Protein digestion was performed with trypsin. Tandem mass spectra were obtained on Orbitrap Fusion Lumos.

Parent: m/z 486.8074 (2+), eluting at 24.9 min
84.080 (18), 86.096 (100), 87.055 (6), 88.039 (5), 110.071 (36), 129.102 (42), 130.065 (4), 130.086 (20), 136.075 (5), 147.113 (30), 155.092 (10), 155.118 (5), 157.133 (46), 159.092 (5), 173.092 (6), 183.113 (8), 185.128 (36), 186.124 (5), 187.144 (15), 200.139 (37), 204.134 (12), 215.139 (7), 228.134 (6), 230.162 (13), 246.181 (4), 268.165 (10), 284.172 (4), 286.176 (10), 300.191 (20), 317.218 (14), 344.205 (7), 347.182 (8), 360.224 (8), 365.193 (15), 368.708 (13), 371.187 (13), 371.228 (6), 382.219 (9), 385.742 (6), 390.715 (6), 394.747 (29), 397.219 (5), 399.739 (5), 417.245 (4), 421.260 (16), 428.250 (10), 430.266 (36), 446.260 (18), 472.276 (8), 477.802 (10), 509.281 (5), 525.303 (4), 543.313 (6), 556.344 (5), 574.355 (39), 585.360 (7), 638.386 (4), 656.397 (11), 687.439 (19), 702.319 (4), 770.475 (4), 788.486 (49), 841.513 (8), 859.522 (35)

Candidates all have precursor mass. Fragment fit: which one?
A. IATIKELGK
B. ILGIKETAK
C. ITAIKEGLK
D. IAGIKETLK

Result: A, IATIKELGK. Matching the b and y ions to the spectrum gives 13 for A, 3 for B, 10 for C and 6 for D.

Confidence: 99%
Assignments:
84.080: imm. K-NH3
86.096: imm. L/I
129.102: y1-H2O
130.086: y1-NH3
147.113: y1
157.133: a2
173.092: int AT
185.128: b2
186.124: y2-H2O
187.144: int TI-CO
204.134: y2
215.139: int TI
268.165: b3-H2O
286.176: b3
300.191: y3-NH3
317.218: y3
371.228: int IKE
385.742: y7-H2O²⁺
394.747: y7²⁺
421.260: y8-H2O²⁺
428.250: y4-H2O
430.266: y8²⁺
446.260: y4
472.276: int TIKE
477.802: p-H2O²⁺
556.344: y5-H2O
574.355: y5
638.386: b6-H2O
656.397: b6
687.439: y6
770.475: y7-H2O
788.486: y7
841.513: y8-H2O
859.522: y8